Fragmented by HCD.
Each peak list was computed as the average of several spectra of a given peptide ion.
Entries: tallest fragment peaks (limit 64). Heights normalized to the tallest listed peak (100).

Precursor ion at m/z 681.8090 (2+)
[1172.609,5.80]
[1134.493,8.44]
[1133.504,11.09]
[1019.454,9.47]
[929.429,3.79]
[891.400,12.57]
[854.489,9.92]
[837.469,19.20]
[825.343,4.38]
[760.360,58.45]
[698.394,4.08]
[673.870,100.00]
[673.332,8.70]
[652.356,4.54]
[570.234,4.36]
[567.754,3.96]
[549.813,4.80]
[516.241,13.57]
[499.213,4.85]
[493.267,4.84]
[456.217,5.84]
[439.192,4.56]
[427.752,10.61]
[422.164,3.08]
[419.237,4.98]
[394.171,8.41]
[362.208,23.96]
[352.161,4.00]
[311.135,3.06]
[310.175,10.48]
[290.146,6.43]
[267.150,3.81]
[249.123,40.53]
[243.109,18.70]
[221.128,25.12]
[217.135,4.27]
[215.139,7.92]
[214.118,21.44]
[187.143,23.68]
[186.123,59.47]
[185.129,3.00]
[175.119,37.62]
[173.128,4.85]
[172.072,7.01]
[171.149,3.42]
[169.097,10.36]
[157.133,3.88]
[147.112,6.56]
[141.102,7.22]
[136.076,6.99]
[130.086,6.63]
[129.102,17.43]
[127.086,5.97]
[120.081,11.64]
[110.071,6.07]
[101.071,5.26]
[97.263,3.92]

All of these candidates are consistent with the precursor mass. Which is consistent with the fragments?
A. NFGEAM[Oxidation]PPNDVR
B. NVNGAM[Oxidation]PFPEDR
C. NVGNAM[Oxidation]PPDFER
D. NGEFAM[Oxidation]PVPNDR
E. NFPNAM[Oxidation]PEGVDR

Answer: B
Ion matches (b and y): 1 for A, 6 for B, 4 for C, 3 for D and 2 for E.

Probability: 99%
Interpreted peaks: 120.081 F immonium, 175.119 y1, 186.123 a2, 214.118 b2, 243.109 NGA internal, 290.146 y2, 311.135 b3-NH3, 439.192 b5-NH3, 456.217 b5, 499.213 y4-NH3, 516.241 y4, 760.360 y6